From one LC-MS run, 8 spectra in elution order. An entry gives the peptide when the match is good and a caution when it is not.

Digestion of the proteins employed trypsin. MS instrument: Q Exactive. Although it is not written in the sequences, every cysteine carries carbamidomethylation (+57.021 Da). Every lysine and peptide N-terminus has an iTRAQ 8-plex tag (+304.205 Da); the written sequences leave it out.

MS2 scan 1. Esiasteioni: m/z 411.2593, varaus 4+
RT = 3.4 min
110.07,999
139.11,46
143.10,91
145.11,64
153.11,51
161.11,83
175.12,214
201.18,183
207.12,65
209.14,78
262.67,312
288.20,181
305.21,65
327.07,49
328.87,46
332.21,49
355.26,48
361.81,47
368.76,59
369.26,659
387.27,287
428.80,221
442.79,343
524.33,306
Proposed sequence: unknown

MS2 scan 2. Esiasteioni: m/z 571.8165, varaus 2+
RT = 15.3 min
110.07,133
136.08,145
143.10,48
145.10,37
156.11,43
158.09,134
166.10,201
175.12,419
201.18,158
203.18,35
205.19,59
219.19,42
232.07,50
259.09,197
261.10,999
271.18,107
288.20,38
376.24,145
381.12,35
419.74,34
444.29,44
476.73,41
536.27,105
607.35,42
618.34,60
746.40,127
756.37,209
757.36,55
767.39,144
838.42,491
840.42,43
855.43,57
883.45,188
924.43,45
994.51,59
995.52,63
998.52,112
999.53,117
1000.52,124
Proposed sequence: ACYGVLR
Est. probability: 0.90
Lower-ranked matches: none close
Mods: only the fixed ones; Bond coverage: 6 of 6; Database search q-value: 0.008
Ions assigned: 175.12 y1 | 756.37 b4 | 376.24 b1 | 136.08 Imm-Y | 767.39 y6 | 158.09 y1-NH3 | 271.18 y2-NH3 | 536.27 b2 | 855.43 b5 | 444.29 y4 | 607.35 y5 | 288.20 y2 | 381.12 int. CYG

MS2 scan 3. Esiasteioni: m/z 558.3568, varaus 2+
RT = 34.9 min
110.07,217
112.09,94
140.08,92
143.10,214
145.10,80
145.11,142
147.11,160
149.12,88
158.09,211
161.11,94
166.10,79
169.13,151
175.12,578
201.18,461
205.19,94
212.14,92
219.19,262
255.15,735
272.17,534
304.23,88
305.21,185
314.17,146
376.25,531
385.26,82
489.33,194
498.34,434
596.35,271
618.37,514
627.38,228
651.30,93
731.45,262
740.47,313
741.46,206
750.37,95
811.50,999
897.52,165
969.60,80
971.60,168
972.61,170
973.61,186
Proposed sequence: ALEIIPR
Est. probability: 0.85
Lower-ranked matches: other (prob. 0.15)
Mods: only the fixed ones; Bond coverage: 6 of 6; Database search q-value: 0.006
Ions assigned: 255.15 y2-NH3 | 175.12 y1 | 272.17 y2 | 376.25 b1 | 618.37 b3 | 498.34 y4 | 740.47 y6 | 731.45 b4 | 627.38 y5 | 158.09 y1-NH3 | 489.33 b2 | 112.09 Imm-R-NH3 | 385.26 y3

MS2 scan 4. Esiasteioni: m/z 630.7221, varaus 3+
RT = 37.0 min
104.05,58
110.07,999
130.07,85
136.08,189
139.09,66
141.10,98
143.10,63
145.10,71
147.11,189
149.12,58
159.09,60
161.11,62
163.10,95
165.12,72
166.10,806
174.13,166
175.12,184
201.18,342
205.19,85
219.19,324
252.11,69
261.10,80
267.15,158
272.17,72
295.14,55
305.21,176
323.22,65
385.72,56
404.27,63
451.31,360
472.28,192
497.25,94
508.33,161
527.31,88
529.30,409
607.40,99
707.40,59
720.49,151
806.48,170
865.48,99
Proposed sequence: VTTTVHNIIVGK
Est. probability: 0.95
Lower-ranked matches: none close
Mods: only the fixed ones; Bond coverage: 9 of 11; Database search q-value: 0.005
Ions assigned: 110.07 Imm-H | 529.30 b7++ | 451.31 y1 | 472.28 b6++ | 305.21 intact tag | 806.48 b5 | 508.33 y2 | 720.49 y4 | 607.40 y3 | 404.27 b1 | 707.40 b4

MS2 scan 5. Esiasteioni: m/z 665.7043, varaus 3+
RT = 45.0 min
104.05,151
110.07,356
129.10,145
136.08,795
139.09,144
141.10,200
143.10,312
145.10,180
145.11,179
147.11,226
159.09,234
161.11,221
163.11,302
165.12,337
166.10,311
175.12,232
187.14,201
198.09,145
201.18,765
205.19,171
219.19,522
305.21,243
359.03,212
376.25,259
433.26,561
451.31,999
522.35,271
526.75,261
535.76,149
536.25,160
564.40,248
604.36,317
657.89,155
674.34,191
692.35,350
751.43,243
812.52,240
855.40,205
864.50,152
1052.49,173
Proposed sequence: GENSYNTLFTLK
Est. probability: 0.90
Lower-ranked matches: none close
Mods: only the fixed ones; Bond coverage: 5 of 11; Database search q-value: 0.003; Protein: CD11b (CD11b, A0AAU6SI68)
Ions assigned: 451.31 y1 | 136.08 Imm-Y | 692.35 b4 | 564.40 y2 | 305.21 intact tag | 812.52 y4 | 855.40 b5 | 674.34 b4-H2O | 1052.49 b7-H2O

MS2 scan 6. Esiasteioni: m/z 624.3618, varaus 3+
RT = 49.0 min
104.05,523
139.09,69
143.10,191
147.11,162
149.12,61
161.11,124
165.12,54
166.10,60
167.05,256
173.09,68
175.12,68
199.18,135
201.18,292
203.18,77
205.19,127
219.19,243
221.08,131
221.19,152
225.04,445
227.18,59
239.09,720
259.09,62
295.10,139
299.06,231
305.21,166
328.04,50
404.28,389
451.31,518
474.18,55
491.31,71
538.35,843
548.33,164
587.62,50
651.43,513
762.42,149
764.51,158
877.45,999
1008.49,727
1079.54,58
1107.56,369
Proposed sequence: unidentified

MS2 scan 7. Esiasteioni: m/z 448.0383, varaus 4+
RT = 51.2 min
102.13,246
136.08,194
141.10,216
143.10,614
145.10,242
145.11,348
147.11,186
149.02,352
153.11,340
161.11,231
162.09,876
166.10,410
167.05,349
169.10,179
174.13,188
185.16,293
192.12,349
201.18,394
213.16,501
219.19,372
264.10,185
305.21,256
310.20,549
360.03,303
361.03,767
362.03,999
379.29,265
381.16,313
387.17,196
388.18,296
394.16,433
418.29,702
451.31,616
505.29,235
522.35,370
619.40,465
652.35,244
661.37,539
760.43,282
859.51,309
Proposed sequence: unidentified

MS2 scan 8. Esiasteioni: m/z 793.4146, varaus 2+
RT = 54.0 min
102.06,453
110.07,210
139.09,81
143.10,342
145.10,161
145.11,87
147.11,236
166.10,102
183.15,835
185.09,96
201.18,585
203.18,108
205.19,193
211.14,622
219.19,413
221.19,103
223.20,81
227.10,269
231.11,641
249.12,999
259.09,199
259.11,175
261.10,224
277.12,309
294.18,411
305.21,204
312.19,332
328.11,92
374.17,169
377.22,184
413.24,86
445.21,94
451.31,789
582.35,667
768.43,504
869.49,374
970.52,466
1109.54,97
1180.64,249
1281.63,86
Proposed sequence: unidentified